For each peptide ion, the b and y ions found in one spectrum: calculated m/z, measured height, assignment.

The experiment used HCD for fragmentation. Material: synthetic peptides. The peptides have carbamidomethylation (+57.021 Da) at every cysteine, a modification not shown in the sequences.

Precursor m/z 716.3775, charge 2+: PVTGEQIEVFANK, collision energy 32
147.113 22 y1
197.128 100 b2
261.156 40 y2
298.176 35 b3
332.193 33 y3
355.198 9 b4
479.261 62 y4
484.240 17 b5
578.330 29 y5
612.299 21 b6
618.317 5 y11++
667.851 2 y12++
707.372 59 y6
725.383 12 b7
820.456 23 y7
854.425 19 b8
948.515 17 y8
953.494 15 b9
1077.557 9 y9
1100.562 4 b10
1134.579 32 y10
1171.599 2 b11
1235.627 87 y11
1285.642 1 b12
1334.695 11 y12

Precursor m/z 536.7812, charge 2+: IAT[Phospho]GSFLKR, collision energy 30
175.119 35 y1
185.128 53 b2
282.187 3 y4++
303.214 14 y2
325.703 4 y5++
354.214 15 y6++
366.142 25 b3
416.298 17 y3
444.721 14 y7++
480.239 31 y8++
563.366 35 y4
650.398 32 y5
707.420 100 y6
888.434 18 y7
959.471 16 y8

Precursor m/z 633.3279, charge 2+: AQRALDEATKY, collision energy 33
182.081 12 y1
200.103 3 b2
310.176 39 y2
328.180 2 b6++
356.204 5 b3
392.701 5 b7++
411.224 9 y3
427.241 2 b4
428.220 4 b8++
478.743 5 b9++
482.261 4 y4
533.780 22 y9++
540.325 8 b5
542.791 5 b10++
611.304 9 y5
655.352 63 b6
726.330 2 y6
784.395 56 b7
839.415 1 y7
855.432 77 b8
910.452 3 y8
956.480 100 b9
1066.553 2 y9
1084.575 7 b10

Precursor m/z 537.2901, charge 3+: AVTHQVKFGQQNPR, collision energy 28
171.113 3 b2
272.172 1 y2
423.714 1 y7++
487.762 2 y8++
514.273 3 y4
537.296 100 y9++
601.325 5 y10++
636.346 2 b6
669.855 6 y11++
699.353 3 y6
720.379 12 y12++
846.422 3 y7

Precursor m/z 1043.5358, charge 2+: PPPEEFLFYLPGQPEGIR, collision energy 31
175.119 7 y1
195.113 12 b2
345.224 13 y3
421.208 12 b4
550.251 14 b5
571.320 16 y5
697.319 6 b6
699.378 1 y6
756.400 5 y7
810.403 11 b7
853.453 91 y8
946.483 4 y16++
957.472 7 b8
966.537 30 y9
995.009 100 y17++
1120.535 9 b9
1129.600 30 y10
1233.619 9 b10
1276.668 29 y11
1389.753 13 y12
1515.752 1 b13
1536.821 8 y13
1665.864 2 y14
1891.959 8 y16

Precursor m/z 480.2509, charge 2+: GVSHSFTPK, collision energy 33
147.113 67 y1
157.097 17 b2
244.166 100 y2
358.690 29 y6++
381.188 9 b4
402.206 24 y7++
468.220 10 b5
579.314 28 y5
716.336 35 b7
803.405 25 y7

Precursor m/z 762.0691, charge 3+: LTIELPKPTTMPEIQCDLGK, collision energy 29
147.113 7 y1
204.134 13 y2
215.139 35 b2
317.218 16 y3
328.223 3 b3
417.213 3 y7++
432.245 5 y4
457.266 27 b4
530.261 100 y9++
547.826 2 b10++
570.350 8 b5
592.276 17 y5
595.781 5 y10++
667.403 2 b6
720.334 24 y6
745.355 17 y13++
809.402 6 y14++
833.419 30 y7
857.929 33 y15++
914.471 17 y16++
962.461 16 y8
978.992 15 y17++
984.494 1 b17++
1035.534 18 y18++
1059.514 95 y9
1086.058 7 y19++
1094.646 19 b10
1190.554 5 y10
1225.686 16 b11
1291.602 3 y11
1392.650 2 y12
1451.781 3 b13
1489.703 20 y13
1714.850 1 y15

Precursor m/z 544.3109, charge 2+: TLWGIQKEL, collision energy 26
132.102 13 y1
215.139 41 b2
389.239 12 y3
401.218 5 b3
414.242 2 b7++
437.245 58 y7++
458.240 9 b4
478.764 7 b8++
517.298 12 y4
571.324 3 b5
630.382 9 y5
687.404 47 y6
699.382 3 b6
873.483 100 y7
956.520 14 b8